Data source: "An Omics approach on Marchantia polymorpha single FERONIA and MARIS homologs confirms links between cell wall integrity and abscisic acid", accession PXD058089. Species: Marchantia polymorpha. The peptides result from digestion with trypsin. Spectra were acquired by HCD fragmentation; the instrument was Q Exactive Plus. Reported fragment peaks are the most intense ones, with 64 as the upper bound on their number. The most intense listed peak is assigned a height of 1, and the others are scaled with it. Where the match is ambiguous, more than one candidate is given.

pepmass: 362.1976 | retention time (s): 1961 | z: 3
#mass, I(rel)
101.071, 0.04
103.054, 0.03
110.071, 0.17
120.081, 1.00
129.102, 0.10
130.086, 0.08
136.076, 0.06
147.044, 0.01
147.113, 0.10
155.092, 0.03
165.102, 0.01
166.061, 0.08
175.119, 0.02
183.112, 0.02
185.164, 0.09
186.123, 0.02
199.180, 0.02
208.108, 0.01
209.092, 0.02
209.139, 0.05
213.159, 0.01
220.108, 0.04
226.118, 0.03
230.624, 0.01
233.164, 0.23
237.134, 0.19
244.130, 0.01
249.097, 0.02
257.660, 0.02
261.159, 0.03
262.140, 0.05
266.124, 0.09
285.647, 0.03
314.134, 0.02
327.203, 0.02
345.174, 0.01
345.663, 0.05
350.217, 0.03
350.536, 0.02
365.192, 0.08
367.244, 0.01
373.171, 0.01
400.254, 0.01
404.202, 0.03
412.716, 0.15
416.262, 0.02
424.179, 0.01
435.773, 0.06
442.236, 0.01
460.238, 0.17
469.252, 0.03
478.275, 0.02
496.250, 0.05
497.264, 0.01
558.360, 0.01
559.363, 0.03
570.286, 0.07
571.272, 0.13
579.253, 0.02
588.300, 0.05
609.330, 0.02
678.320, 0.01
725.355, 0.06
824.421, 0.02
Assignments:
147.11	y1 +K
262.14	y2 +D
460.24	y4 +PT
230.62	y4^2
588.30	y5 +Q
725.36	y6 +H
824.42	y7 +V
412.72	y7^2
469.25	y8^2 +I
261.16	b2 +FI
129.10	y1-H2O
130.09	y1-NH3
244.13	y2-H2O
345.17	y3-H2O
570.29	y5-H2O
571.27	y5-NH3
285.65	y5-H2O^2
404.20	y7-NH3^2
233.16	a2
185.16	internal-IV-CO
209.14	internal-VH-CO
213.16	internal-IV
226.12	internal-QP
237.13	internal-VH
266.12	internal-HQ
314.13	internal-PTD
350.22	internal-IVH
365.19	internal-VHQ
478.28	internal-IVHQ
101.07	Imm-Q
110.07	Imm-H
120.08	Imm-F
Suggested sequence: FIVHQPTDK (prob. 0.99)
PTMs: none
Calculated mass: 1083.5713 Da
Share of listed intensity explained: 80%
Bonds covered: 7 of 8
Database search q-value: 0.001
Source protein: Ribulose bisphosphate carboxylase small subunit, chloroplastic (RBCS, A0A176WD83)
Termini: one end was not made by the enzyme
Order taken from the database: P6-T7